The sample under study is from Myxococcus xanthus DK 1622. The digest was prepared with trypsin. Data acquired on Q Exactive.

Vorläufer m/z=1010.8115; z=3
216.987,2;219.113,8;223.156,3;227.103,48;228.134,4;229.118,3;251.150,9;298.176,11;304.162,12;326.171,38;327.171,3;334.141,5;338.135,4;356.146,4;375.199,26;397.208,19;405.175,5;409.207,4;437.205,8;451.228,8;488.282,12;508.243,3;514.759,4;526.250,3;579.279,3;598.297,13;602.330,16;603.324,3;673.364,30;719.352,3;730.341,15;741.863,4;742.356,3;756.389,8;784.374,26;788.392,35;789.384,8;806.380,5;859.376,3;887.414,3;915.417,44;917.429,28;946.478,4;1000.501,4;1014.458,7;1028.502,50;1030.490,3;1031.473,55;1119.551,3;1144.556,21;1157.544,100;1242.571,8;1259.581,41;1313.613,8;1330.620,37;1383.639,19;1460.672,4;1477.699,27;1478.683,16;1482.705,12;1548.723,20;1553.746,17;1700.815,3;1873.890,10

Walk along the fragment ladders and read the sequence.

Given a precursor m/z of 1010.8115 and a charge of 3+, the neutral mass equals 3029.413 Da.

y fragments, read from the C-terminus, starting with one water and one proton (19.018):
y2 304.162: +285.144 = maybe E + R, or V + W; order not shown
y3 375.199: +71.037 = A
y4 488.282: +113.083 = L/I
y5 602.330: +114.048 = N
y6 673.364: +71.034 = A
y7 788.392: +115.028 = D
y8 917.429: +129.037 = E
y9 1031.473: +114.044 = N
y10 1144.556: +113.083 = L/I
y11 1259.581: +115.025 = D
y12 1330.620: +71.039 = A
y13 1477.699: +147.079 = F
y14 1548.723: +71.024 = A
y(n) 1873.890: +325.167 = a stretch that the mass alone does not identify
From the final y ion to the whole peptide (MH+): 1156.53 = a stretch that the mass alone does not identify

Reading from the N-terminal end, the b series starts at a proton (1.007):
b2 251.150: +250.143 = maybe H + L/I; order not shown
b4 451.228: +200.078 = maybe A + E; order not shown
b5 598.297: +147.069 = F
b6 784.374: +186.077 = W
b7 915.417: +131.043 = M
b8 1028.502: +113.085 = L/I
b9 1157.544: +129.042 = E
b11 1383.639: +226.095 = maybe E + P; order not shown
b12 1482.705: +99.066 = V
b13 1553.746: +71.041 = A
b14 1700.815: +147.069 = F

So far the sequence reads (250.143 Da)(200.078 Da)FWMLE(226.095 Da)VAFADLNEDANLA(285.144 Da), with masses in place of the unread parts. Read L as L or I.

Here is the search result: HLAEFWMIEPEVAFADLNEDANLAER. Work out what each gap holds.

250.143 = HL (calculated 250.143)
200.078 = AE (calculated 200.080)
226.095 = PE (calculated 226.095)
285.144 = ER (calculated 285.144)
The peptide's calculated mass is 3029.423 Da.

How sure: high, 99%
Fragment matches:
ion	m/z
internal-AF	219.11
a2	223.16
internal-EP	227.10
internal-LN	228.13
internal-EV	229.12
b2	251.15
y2	304.16
internal-PEV	326.17
internal-FAD	334.14
internal-EPE-H2O	338.14
internal-EPE	356.15
y3	375.20
internal-PEVA	397.21
internal-AFAD	405.18
b4	451.23
y4	488.28
b8²⁺	514.76
b9²⁺	579.28
b5	598.30
y5	602.33
y6	673.36
y13-H2O²⁺	730.34
b12²⁺	741.86
b6	784.37
y7	788.39
b7	915.42
y8	917.43
a8	1000.50
y9-NH3	1014.46
b8	1028.50
y9	1031.47
y10	1144.56
b9	1157.54
y11-NH3	1242.57
y11	1259.58
y12	1330.62
b11	1383.64
y13-NH3	1460.67
y13	1477.70
b12	1482.71
y14	1548.72
b13	1553.75
b14	1700.82
y17	1873.89